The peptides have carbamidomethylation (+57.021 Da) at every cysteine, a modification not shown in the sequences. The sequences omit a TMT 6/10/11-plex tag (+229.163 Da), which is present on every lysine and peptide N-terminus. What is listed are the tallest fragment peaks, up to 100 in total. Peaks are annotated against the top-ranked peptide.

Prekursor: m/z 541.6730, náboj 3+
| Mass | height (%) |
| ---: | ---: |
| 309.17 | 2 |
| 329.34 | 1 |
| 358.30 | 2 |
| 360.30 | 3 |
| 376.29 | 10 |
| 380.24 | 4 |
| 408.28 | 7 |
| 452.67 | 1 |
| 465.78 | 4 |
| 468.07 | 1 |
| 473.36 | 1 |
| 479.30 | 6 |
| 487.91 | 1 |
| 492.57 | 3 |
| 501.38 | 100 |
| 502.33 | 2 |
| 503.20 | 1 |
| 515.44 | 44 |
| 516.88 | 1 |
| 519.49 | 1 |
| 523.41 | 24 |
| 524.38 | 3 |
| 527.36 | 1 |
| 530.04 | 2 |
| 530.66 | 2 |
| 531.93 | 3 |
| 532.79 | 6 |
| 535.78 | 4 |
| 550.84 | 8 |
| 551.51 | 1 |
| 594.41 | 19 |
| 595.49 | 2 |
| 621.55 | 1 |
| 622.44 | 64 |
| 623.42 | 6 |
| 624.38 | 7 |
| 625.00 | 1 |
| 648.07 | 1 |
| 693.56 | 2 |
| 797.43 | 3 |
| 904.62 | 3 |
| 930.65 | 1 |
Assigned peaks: 376.29 [y(1) +K], 594.41 [y(3) +AF], 904.62 [y(6) +PNV], 501.38 [y(7) 2+ +P], 622.44 [b(4)], 360.30 [b(5) 2+ +P], 465.78 [b(7) 2+ +PN], 515.44 [b(8) 2+ +V], 624.38 [b(10) 2+ +AF], 408.28 [b(2)-H2O], 523.41 [y(2) or b(3)], 535.78 [parent-H2O 3+], 595.49 [y(3) iso1], 623.42 [b(4) iso1]
Best hit: VPPVPPNVAFK, 99%
Chemical formula: C73[13C]8H129N15[15N]2O17
Calculated mass: 1621.9961 Da
Intensity explained: 83%
Bonds covered: 5 of 10
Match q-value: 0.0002
Source protein: Metal-response element-binding transcription factor 2 (MTF2, Q9Y483)
Organism: Homo sapiens
Neutral mass: 1621.997 Da

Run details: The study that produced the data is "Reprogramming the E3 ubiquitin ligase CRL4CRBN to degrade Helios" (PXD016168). The sample material stems from Homo sapiens. Sample conditions: run type: fraction series; strain: Jurkat; material: cells; health: T-cell acute lymphoblastic leukemia cell line; time: 4 hours; tmt channels: vehicle (DMSO) x3, ALV1 1 µM, ALV2 1 µM; fraction: 9. Digest: trypsin. Note that the data were acquired on Orbitrap Fusion Lumos with CID fragmentation. Fragments were measured at unit resolution, so match them within 0.5 m/z.